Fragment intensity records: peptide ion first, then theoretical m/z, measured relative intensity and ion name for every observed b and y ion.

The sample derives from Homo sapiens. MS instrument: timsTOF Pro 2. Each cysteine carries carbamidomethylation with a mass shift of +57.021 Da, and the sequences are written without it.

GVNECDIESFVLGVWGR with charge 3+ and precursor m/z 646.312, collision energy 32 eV
418.220	82	y3
517.288	51	y4
574.310	100	y5
575.306	76	y10(2+)
675.240	16	b6
687.394	48	y6
786.462	69	y7

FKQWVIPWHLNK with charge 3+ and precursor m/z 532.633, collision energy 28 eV
261.156	75	y2
276.171	100	b2
374.240	75	y3
397.719	64	y6(2+)
404.229	76	b3
511.299	67	y4
543.300	39	b8(2+)
590.309	11	b4
596.835	12	y9(2+)
689.377	53	b5
697.378	26	y5
794.431	13	y6
802.461	24	b6
899.514	53	b7
907.515	31	y7

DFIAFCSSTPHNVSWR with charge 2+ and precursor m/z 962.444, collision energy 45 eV
263.103	28	b2
376.187	75	b3
447.224	73	b4
448.230	73	y3
547.299	27	y4
594.292	61	b5
661.342	36	y5
754.323	25	b6
798.401	27	y6
841.355	74	b7
895.453	100	y7
996.501	33	y8
1029.435	11	b9
1083.533	29	y9
1170.565	69	y10
1330.596	95	y11
1377.589	11	b12
1476.658	29	b13
1477.664	12	y12
1548.701	22	y13

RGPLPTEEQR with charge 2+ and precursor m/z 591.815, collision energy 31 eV
303.178	56	y2
424.267	67	b4
432.220	50	y3
561.263	100	y4
751.410	57	b7
759.363	11	y6
880.452	43	b8
969.500	12	y8
1008.511	97	b9
1026.521	30	y9

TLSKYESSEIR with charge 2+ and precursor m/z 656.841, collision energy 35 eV
288.203	14	y2
591.310	44	y5
593.329	42	b5
720.352	100	y6
883.416	86	y7
1011.511	33	y8
1025.479	25	b9
1098.543	73	y9

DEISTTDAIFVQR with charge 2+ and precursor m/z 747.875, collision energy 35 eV
245.077	54	b2
303.178	17	y2
358.161	100	b3
402.246	44	y3
445.193	58	b4
549.314	70	y4
647.288	37	b6
662.398	43	y5
733.436	17	y6
833.352	17	b8
848.462	37	y7
949.510	37	y8
1050.558	50	y9
1137.590	53	y10
1250.674	8	y11